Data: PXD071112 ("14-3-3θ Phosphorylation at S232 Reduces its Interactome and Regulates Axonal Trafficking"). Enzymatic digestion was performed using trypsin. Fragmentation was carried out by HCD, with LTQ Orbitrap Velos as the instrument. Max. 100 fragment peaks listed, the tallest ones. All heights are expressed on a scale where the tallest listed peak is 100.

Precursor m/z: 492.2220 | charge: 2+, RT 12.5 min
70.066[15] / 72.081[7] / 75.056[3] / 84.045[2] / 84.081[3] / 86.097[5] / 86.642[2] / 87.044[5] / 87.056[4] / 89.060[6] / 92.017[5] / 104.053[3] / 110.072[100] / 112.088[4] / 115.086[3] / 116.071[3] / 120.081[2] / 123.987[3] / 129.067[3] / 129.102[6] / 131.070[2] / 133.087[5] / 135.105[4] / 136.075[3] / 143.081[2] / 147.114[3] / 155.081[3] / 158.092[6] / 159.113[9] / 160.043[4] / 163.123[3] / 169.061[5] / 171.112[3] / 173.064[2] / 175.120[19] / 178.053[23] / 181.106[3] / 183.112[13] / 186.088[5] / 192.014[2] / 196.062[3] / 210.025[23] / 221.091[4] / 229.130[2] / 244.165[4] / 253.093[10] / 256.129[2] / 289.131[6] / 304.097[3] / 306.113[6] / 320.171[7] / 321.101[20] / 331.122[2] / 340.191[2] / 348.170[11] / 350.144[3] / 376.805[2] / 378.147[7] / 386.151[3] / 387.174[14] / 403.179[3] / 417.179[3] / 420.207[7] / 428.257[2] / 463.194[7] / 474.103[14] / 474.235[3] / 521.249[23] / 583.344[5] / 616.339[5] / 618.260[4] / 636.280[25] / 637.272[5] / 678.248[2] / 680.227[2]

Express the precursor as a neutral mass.
The m/z less the proton mass (1.00728), all multiplied by 2, is 982.429 Da.

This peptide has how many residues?
Residues: 8.

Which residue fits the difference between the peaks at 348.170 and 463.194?
The difference is 115.024, which corresponds to aspartate (D), residue mass 115.027.

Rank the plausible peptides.
(pyro)-QVHDTNMR
Match probability: 0.99

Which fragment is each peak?
110.072 → imm H
636.280 → y5
521.249 → y4
175.120 → y1
387.174 → y6^2+
183.112 → a2
348.170 → b3
253.093 → internal-HD
320.171 → a3
420.207 → y3
72.081 → imm V
463.194 → b4
158.092 → y1-NH3
289.131 → y2-NH3
87.056 → imm N
112.088 → imm R-NH3
618.260 → y5-H2O
104.053 → imm M
403.179 → y3-NH3
84.045 → a1

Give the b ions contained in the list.
b3 and b4.

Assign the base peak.
The peak at m/z 110.072 is assigned to imm H, which represents the immonium ion of histidine.

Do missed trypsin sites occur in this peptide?
No.

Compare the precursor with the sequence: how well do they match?
Referenced to the computed m/z of 492.2218, the error is +0.4 ppm.